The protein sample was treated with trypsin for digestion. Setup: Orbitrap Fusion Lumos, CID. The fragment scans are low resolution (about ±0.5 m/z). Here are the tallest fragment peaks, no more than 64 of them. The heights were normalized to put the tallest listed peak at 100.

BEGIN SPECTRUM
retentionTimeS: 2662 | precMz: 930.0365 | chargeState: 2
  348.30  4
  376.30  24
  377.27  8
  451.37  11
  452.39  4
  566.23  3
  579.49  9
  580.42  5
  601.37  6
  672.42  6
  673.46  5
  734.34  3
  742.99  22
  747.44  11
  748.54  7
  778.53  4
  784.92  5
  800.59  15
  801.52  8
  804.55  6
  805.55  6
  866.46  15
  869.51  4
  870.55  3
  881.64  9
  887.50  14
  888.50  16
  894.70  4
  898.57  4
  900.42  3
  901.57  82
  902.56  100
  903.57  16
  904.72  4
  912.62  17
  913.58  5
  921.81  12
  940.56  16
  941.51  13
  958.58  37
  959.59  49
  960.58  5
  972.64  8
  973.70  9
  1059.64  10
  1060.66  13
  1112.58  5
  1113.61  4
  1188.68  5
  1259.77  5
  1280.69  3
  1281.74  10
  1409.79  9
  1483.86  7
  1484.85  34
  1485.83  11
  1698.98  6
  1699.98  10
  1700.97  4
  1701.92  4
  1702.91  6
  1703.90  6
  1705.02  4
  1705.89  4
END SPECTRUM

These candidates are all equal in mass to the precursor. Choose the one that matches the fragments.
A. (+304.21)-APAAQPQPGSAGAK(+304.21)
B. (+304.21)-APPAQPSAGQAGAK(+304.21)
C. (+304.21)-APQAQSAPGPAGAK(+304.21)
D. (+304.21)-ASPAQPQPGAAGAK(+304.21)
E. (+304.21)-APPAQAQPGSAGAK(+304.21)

The peptide is (+304.21)-APQAQSAPGPAGAK(+304.21) (C). Matched b and y ions stand at 6 for A, 7 for B, 16 for C, 6 for D and 5 for E.

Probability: 99%
Fragment annotation:
348.30: a1
376.30: b1
377.27: b1 isotope
451.37: y1
452.39: y1 isotope
579.49: y3
580.42: y3 isotope
601.37: b3
672.42: b4
747.44: y5
800.59: b5
801.52: b5 isotope
804.55: y6
869.51: b6-H2O
887.50: b6
901.57: y7
940.56: b7-H2O
958.58: b7
972.64: y8
1059.64: y9
1112.58: b9
1113.61: b9 isotope
1280.69: b11
1483.86: y13